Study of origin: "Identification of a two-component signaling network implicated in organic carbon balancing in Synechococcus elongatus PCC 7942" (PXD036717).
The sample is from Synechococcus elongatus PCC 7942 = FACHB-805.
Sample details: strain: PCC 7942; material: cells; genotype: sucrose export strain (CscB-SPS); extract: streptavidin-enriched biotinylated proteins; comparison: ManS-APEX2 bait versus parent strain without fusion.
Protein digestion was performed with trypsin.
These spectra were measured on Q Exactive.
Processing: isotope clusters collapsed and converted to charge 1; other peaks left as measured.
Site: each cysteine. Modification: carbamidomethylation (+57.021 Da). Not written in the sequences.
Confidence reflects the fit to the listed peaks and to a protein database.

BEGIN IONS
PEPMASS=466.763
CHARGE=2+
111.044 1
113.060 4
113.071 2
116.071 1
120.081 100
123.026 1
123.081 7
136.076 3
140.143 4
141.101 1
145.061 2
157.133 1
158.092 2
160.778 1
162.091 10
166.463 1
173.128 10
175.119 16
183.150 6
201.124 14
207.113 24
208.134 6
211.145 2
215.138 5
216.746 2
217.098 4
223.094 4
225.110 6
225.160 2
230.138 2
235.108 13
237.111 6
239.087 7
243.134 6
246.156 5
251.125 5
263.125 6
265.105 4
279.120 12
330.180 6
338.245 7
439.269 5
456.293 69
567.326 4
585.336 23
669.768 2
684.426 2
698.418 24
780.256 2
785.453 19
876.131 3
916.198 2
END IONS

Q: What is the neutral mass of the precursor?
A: That works out to 931.511 Da: (m/z − 1.00728) × 2.

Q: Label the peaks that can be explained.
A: immonium F at 120.081, y1-NH3 at 158.092, int(SI-CO) at 173.128, y1 at 175.119, int(PL-CO) at 183.150, int(SI) at 201.124, a2 at 207.113, int(PL) at 211.145, int(IE-CO) at 215.138, b2-H2O at 217.098, b2 at 235.108, int(IE) at 243.134, y2 at 246.156, b3-H2O at 330.180, y4-NH3 at 439.269, y4 at 456.293, y5-H2O at 567.326, y5 at 585.336, y6 at 698.418, y7 at 785.453

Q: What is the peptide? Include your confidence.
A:
1. FSIEPLAR 99%

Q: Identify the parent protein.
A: DNA-directed RNA polymerase subunit alpha (rpoA, Q31L30), residues 22 to 29.